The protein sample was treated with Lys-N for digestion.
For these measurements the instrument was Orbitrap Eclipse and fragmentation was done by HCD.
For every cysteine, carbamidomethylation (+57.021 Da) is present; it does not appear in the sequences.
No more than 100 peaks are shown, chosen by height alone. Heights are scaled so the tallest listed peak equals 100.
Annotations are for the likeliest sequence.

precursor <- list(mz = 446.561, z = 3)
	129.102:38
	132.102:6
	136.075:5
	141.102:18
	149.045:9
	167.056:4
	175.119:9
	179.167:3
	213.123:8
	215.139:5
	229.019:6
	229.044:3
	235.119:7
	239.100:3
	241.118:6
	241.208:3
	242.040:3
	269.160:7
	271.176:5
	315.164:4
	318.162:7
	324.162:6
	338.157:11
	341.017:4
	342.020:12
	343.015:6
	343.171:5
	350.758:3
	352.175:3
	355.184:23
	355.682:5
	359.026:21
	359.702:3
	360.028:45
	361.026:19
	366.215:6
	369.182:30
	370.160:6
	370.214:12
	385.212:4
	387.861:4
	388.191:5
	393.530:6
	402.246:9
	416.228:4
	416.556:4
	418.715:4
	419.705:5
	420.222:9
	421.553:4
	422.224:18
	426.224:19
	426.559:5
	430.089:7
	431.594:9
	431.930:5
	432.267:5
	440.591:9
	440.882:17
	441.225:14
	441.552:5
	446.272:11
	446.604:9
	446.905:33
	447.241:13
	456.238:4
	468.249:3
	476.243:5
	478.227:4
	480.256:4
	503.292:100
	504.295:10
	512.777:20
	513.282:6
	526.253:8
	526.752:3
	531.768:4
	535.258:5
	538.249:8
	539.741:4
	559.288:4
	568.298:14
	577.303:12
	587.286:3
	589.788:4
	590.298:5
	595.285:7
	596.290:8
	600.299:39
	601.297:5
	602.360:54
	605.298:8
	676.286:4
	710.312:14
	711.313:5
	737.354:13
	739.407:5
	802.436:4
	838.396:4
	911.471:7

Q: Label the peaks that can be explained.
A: y1 132.10, b2-NH3 241.12, y2 269.16, y3 366.22, b3-H2O 369.18, b3-NH3 370.16, y7++ 419.71, p-NH3+++ 440.88, y8++ 476.24, b8-NH3++ 478.23, y4 480.26, b9-H2O++ 526.25, b9-H2O++ M+1 526.75, y9-H2O++ 531.77, b9++ 535.26, y5 595.29, y10-H2O++ 596.29, y10++ 605.30, y6 710.31, y6 M+1 711.31, y7 838.40

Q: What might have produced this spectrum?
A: KEEIKDDNPHL
Certainty: 0.99
Lower-ranked matches: none

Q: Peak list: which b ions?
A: b9.

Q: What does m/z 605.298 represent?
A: The identity of the m/z 605.298 peak is y10++: the last 10 residues (EEIKDDNPHL), charge 2+.

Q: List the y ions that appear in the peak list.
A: y1, y2, y3, y4, y5, y6, y7, y8 and y10.